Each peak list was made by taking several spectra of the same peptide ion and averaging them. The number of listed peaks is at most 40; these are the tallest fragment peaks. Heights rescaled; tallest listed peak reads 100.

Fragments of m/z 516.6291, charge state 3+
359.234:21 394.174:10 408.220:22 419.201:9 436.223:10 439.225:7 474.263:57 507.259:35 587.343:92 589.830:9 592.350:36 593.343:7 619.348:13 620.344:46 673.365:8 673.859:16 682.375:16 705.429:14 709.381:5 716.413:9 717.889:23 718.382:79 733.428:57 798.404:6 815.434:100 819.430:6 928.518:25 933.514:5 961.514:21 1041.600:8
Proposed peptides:
* LAQGHLLPMLDLAR: very strong
Molecular formula: C69H118N20O18S; Share of listed intensity explained: 94%; Order taken from the database: Q3-G4, L12-R14
Peak assignments:
359.234 21 y3
394.174 10 int. AQGH
408.220 22 y7++
419.201 9 unassigned
436.223 10 int. QGHL
439.225 7 unassigned
474.263 57 y4
507.259 35 b5
587.343 92 y5
589.830 9 y10++
592.350 36 a6
593.343 7 a6 M+1
619.348 13 unassigned
620.344 46 b6
673.365 8 y12-H2O++
673.859 16 y12-NH3++
682.375 16 y12++
705.429 14 a7
709.381 5 y13-NH3++
716.413 9 unassigned
717.889 23 y13++
718.382 79 y6
733.428 57 b7
798.404 6 y7-NH3
815.434 100 y7
819.430 6 unassigned
928.518 25 y8
933.514 5 a9
961.514 21 b9
1041.600 8 y9

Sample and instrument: The analysed material came from Zea mays. Fragmentation | CID.